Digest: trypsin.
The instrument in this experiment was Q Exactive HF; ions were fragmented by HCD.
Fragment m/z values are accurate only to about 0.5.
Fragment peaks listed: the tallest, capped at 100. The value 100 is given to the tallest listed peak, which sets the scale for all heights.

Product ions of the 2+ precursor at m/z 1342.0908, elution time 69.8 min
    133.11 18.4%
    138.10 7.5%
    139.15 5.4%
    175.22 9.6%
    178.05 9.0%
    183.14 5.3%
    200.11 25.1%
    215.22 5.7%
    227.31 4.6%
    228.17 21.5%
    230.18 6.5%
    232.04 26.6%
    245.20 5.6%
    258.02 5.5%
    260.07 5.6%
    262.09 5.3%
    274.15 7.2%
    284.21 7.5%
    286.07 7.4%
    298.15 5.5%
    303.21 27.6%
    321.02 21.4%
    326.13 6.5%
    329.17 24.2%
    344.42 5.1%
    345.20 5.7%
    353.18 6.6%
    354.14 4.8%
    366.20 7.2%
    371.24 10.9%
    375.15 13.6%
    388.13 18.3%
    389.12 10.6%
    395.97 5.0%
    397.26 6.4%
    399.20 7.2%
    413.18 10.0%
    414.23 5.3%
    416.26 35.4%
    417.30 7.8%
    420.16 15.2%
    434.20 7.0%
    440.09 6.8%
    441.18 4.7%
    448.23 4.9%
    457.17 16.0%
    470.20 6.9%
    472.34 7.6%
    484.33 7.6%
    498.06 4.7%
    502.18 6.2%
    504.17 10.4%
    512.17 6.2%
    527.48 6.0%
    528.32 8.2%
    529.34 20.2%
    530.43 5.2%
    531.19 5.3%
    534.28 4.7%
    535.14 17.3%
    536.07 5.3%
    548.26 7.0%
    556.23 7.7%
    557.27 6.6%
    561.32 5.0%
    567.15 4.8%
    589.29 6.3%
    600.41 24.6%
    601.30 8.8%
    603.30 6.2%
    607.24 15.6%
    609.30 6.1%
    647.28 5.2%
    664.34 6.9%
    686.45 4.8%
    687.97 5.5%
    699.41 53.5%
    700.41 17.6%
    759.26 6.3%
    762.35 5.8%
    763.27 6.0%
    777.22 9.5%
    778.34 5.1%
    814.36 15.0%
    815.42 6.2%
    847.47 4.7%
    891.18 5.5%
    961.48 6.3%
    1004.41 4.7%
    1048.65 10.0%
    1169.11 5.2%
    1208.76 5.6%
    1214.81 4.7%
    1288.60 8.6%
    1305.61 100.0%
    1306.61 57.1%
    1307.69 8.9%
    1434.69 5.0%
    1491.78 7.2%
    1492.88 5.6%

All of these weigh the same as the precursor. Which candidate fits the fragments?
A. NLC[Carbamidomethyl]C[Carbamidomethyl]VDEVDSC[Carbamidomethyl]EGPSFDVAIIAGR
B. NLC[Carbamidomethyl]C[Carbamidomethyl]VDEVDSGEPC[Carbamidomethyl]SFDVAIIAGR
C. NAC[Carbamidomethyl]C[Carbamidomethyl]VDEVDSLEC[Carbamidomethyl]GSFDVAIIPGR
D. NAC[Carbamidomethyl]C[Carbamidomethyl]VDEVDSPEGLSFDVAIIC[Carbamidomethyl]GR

Candidate B. The b and y ions that match come to 18 for A, 21 for B, 4 for C and 4 for D.

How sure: 99%
Ions assigned:
y1	175.22
y2	232.04
y3	303.21
y4	416.26
y5	529.34
y6	600.41
y7	699.41
y8	814.36
y10	1048.65
y12	1305.61
y13	1434.69
y14	1491.78
y16^2	847.47
b2	228.17
b3	388.13
b4	548.26
b5	647.28
b6	762.35
y3-17	286.07
y4-17	399.20
y12-17	1288.60
b3-17	371.24
b4-17	531.19
a2	200.11
y4 M+1	417.30
y5 M+1	530.43
y6 M+1	601.30
y7 M+1	700.41
y8 M+1	815.42
y12 M+1	1306.61
y14 M+1	1492.88